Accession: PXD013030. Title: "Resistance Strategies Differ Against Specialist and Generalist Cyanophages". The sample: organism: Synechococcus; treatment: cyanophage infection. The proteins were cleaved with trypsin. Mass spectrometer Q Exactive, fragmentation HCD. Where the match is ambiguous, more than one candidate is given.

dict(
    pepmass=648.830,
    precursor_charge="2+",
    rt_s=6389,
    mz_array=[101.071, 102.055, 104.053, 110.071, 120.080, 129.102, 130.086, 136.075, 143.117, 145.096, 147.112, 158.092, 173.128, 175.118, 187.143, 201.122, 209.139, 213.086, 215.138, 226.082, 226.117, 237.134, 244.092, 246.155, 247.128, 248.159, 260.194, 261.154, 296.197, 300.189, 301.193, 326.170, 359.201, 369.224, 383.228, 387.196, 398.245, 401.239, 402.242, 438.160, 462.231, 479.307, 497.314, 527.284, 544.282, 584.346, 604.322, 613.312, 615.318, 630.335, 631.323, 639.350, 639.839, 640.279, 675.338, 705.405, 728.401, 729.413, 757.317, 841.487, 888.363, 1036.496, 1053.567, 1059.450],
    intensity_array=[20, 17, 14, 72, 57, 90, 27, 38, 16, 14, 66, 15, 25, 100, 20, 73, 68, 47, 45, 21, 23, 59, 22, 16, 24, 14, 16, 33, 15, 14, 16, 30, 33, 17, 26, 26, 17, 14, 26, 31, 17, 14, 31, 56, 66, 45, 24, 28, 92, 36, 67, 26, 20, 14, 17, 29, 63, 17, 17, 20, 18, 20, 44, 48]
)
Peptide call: ENPDLLAGQPSR (0.99)
Molecular formula: C54H89N17O20; Intensity explained: 29%; Backbone bonds with an ion: 7 of 11; Neutral mass: 1295.645 Da; Residues the ladder does not order: E1-N2, P3-D4, G8-Q9, P10-S11
Marked peaks: 101.071 imm. Q | 102.055 a1 | 158.092 y1-NH3 | 175.118 y1 | 226.082 b2-H2O | 244.092 b2 | 326.170 int PDL | 359.201 y3 | 438.160 b4-H2O | 527.284 y10 2+ | 544.282 y5 | 615.318 y6 | 728.401 y7 | 841.487 y8 | 1053.567 y10